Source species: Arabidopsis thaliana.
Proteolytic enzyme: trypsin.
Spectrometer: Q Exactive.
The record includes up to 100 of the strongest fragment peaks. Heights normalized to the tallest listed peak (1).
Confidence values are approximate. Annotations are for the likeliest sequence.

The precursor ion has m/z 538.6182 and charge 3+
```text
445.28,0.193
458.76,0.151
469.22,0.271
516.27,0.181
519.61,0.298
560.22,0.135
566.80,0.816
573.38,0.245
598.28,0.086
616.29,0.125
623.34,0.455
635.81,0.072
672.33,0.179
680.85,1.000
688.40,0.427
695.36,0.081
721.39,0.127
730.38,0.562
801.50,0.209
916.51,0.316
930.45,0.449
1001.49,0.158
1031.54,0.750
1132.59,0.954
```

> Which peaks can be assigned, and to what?
y4 at 445.28, y8 2+ at 458.76, y9 2+ at 516.27, y14 3+ at 519.61, y10 2+ at 566.80, y5 at 573.38, y11 2+ at 623.34, y12-NH3 2+ at 672.33, y12 2+ at 680.85, y6 at 688.40, y13-H2O 2+ at 721.39, y13 2+ at 730.38, y7 at 801.50, y8 at 916.51, y9 at 1031.54, y10 at 1132.59

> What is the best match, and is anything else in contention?
- GPVDLTDDLDKLQGK - 99%